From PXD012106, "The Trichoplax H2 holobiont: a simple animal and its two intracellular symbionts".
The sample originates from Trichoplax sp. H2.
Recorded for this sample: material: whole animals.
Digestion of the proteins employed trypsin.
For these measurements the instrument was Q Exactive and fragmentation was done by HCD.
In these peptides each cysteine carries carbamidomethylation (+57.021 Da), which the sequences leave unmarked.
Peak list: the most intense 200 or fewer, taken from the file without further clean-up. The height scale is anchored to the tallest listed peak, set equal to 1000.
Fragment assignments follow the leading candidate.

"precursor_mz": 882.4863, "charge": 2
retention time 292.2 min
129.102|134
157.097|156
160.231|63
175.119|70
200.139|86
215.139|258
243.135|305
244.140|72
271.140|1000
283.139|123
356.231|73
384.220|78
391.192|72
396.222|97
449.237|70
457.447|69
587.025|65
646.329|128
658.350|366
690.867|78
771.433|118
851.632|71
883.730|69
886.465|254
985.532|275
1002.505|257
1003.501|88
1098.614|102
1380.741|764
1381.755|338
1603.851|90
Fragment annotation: 175.119 y1 | 391.192 y3 | 658.350 y6 | 771.433 y7 | 886.465 y8 | 985.532 y9 | 1098.614 y10 | 1380.741 y13 | 690.867 y13(2+) | 157.097 b2 | 271.140 b3 | 384.220 b4 | 129.102 a2 | 356.231 a4 | 283.139 PNA internal | 396.222 LPNA internal | 1381.755 y13+i
Peptide call: GVNLPNAIVDLPAVSER (prob. 0.99)
Chemical formula: C77H130N22O25; Protein match: Pyruvate kinase (TRIADDRAFT_35480, B3RNS0); Measured neutral mass: 1762.958 Da; Residues whose order the peaks leave open: G1-V2, P5-A7, P12-V14, S15-E16